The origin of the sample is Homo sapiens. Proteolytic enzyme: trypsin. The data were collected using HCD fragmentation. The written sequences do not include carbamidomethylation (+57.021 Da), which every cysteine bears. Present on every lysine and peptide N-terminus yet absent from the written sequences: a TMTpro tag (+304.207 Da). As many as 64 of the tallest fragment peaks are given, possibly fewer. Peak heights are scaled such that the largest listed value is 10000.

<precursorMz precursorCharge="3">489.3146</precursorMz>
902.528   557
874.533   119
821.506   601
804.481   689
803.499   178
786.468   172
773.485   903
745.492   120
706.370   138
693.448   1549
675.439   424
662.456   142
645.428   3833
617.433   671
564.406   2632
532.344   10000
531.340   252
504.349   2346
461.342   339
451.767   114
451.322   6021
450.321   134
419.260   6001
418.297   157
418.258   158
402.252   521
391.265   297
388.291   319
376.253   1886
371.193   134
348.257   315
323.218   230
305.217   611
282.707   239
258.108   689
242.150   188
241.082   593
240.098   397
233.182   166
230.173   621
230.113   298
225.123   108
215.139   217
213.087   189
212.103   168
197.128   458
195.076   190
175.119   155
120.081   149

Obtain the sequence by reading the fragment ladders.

Precursor m/z = 489.3146, charge = 3+, neutral mass = 1464.922 Da.

y ladder as read from the C-terminus, with water plus a proton (19.018) as the base:
y1 451.322: +432.304 = K(+304.21)
y2 564.406: +113.084 = L/I
y3 693.448: +129.042 = E
y4 821.506: +128.058 = Q
Gap from the last y ion to MH+: 644.42 = an unresolved gap

b ions read from the N-terminal end; the starting point is a proton (1.007):
b1 419.260: +418.253 = N with the terminal +304.21
b2 532.344: +113.084 = L/I
b3 645.428: +113.084 = L/I
b4 773.485: +128.057 = Q
b5 902.528: +129.043 = E
Step from the last b ion to MH+ less water: 545.39 = a gap, perhaps K(+304.21) + L/I

NLLQELK matches; calculated mass 1464.916 Da. The mass differences alone cannot distinguish L from I.

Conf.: 0.99
Marked peaks:
QE-CO internal: 230.113
QE-H2O internal: 240.098
LQ internal: 242.150
QE internal: 258.108
y2 2+: 282.707
whole tag: 305.217
LQE internal: 371.193
a1: 391.265
y4-H2O 2+: 402.252
b1: 419.260
y1: 451.322
a2: 504.349
b2: 532.344
y2: 564.406
a3: 617.433
b3: 645.428
y3-H2O: 675.439
y3: 693.448
a4: 745.492
b4: 773.485
y4-H2O: 803.499
y4-NH3: 804.481
y4: 821.506
a5: 874.533
b5: 902.528